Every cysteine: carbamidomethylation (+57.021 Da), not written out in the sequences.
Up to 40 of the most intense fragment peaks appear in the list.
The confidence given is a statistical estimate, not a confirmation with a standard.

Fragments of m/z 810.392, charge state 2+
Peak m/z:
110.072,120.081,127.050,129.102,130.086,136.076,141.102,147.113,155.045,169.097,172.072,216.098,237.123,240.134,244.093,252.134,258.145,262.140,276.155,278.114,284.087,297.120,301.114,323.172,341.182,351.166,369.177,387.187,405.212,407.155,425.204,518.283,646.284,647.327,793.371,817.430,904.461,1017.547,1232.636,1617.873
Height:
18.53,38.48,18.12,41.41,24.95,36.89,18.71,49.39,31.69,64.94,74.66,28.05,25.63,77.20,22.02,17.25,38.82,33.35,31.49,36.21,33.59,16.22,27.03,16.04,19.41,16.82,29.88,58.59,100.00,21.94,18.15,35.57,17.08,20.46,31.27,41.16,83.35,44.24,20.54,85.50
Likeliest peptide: GNESSQLSGLEIEEK - secure
Chemical formula: C66H110N18O29
Share of listed intensity explained: 48%
Ions assigned:
ion	m/z
y1	147.11
y2	276.16
y4	518.28
y5	647.33
y7	817.43
y8	904.46
y9	1017.55
y11	1232.64
b2	172.07
b3	301.11
y1-H2O	129.10
y1-NH3	130.09
y2-H2O	258.15
y3-H2O	387.19
b2-NH3	155.05
b3-NH3	284.09
int SQ	216.10
int NE	244.09

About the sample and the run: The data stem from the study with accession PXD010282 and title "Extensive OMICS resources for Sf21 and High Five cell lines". Species in the dataset: Spodoptera frugiperda and Trichoplusia ni. Sample details: strain: Sf21; material: cells; extract: tryptic peptides, high pH reversed-phase prefractionated; method: MaxQuant Andromeda peak list, HCD FTMS. The peptides come from proteins digested with trypsin. Fragments with a clear isotope pattern were recalculated as singly charged ions.